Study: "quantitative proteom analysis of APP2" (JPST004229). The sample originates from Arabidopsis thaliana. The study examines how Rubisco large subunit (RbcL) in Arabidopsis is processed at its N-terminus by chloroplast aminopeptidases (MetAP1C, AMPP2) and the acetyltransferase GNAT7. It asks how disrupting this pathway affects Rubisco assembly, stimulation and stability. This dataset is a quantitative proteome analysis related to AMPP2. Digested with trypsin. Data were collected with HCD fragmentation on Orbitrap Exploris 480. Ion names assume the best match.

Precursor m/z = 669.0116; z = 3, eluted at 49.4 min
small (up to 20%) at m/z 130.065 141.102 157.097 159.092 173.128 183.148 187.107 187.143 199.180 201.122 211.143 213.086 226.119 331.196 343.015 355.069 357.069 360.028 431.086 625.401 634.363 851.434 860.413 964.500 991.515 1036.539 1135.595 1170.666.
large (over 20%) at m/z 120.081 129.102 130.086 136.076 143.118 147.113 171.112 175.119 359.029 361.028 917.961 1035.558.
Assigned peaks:
* 147.113 = y1 +K
* 851.434 = y7
* 964.500 = y8 +I
* 1035.558 = y9 +A
* 917.961 = y17++
* 171.112 = b2 +AV
* 129.102 = y1-H2O
* 130.086 = y1-NH3
* 143.118 = a2
* 120.081 = imm F
Top hit: AVGGTDELQVAIDKFEGQK (confidence 0.90)
Molecular formula: C87H141N23O31
Theoretical neutral mass: 2004.0164 Da
Precursor error: -1.7 ppm
Intensity explained: 48%